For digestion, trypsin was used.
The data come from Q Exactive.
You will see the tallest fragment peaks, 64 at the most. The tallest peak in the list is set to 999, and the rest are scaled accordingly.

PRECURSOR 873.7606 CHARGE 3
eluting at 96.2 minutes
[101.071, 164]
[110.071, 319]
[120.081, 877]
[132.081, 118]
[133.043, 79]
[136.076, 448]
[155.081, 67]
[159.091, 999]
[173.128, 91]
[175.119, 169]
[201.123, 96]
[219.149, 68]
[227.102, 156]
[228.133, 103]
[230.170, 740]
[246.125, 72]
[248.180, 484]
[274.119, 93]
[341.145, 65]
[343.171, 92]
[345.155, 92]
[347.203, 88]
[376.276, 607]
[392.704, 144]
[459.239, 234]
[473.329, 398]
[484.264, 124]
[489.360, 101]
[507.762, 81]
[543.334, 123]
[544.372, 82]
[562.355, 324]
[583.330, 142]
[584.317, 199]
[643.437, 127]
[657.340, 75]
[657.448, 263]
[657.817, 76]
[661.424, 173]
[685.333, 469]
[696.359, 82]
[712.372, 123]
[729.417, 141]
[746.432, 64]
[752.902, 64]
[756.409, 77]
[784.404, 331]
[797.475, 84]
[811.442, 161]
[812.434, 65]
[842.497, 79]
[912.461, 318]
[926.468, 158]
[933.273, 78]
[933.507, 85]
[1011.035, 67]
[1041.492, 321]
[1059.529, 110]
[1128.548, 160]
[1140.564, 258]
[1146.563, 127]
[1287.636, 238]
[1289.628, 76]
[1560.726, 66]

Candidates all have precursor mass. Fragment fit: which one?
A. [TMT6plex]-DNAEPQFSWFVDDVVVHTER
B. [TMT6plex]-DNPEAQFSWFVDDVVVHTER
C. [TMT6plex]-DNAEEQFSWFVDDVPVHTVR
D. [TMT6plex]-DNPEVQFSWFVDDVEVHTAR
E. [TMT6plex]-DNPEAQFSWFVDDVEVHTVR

[TMT6plex]-DNPEVQFSWFVDDVEVHTAR (D).

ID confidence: very strong, 99%
Matched peaks:
ion	m/z
y1+	175.12
y3+	347.20
y4+	484.26
y5+	583.33
y6+	712.37
y7+	811.44
y8+	926.47
y9+	1041.49
y10+	1140.56
y11+	1287.64
b2+	459.24
b4+	685.33
b5+	784.40
b6+	912.46
b7+	1059.53
b8+	1146.56
b8-H2O+	1128.55
a4+	657.34
a5+	756.41
int(PE)	227.10
int(VQ)	228.13
int(SW-CO)	246.13
int(SW)	274.12
int(NPE)	341.15
imm Q	101.07
imm H	110.07
imm F	120.08
imm W	159.09
tag ion	230.17